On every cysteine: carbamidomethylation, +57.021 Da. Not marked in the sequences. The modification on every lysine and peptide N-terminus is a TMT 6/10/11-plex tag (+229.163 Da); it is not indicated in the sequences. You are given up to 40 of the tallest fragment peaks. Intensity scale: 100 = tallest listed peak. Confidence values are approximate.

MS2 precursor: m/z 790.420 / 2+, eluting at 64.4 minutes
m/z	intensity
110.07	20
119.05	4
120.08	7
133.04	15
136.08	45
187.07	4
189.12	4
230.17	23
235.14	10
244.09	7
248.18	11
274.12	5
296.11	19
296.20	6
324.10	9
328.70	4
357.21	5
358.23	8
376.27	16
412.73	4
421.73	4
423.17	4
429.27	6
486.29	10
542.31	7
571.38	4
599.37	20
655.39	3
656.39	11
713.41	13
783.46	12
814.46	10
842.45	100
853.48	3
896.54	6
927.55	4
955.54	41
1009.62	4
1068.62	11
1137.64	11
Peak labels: 842.45 (b(7)), 136.08 (imm. Y), 955.54 (b(8)), 230.17 (whole tag), 599.37 (b(4)), 296.11 (internal-CY-CO), 133.04 (imm. C(cam)), 713.41 (b(6)), 656.39 (b(5)), 1068.62 (b(9)), 486.29 (b(3)), 814.46 (a(7)), 324.10 (internal-CY), 358.23 (b(1)), 244.09 (internal-GGE), 429.27 (b(2)), 274.12 (internal-IC), 927.55 (a(8)), 423.17 (internal-CYV), 571.38 (a(4)), 187.07 (internal-GE), 189.12 (y(2))
Candidates:
1. QAGLGGEIICYVA [99%]
Formula: C67[13C]4H115N16[15N]O21S
Backbone bonds with an ion: 10 of 12
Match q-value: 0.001
Probable co-eluting peptide: TPNIQIIHAGLECGLFK/3 at m/z 790.45, with 376.27 (y(1)), 542.31 (b(3)), 655.39 (b(4)), 783.46 (b(5)), 853.48 (y(5)), 896.54 (b(6)), 1009.62 (b(7))

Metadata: Proteins were proteolysed with trypsin.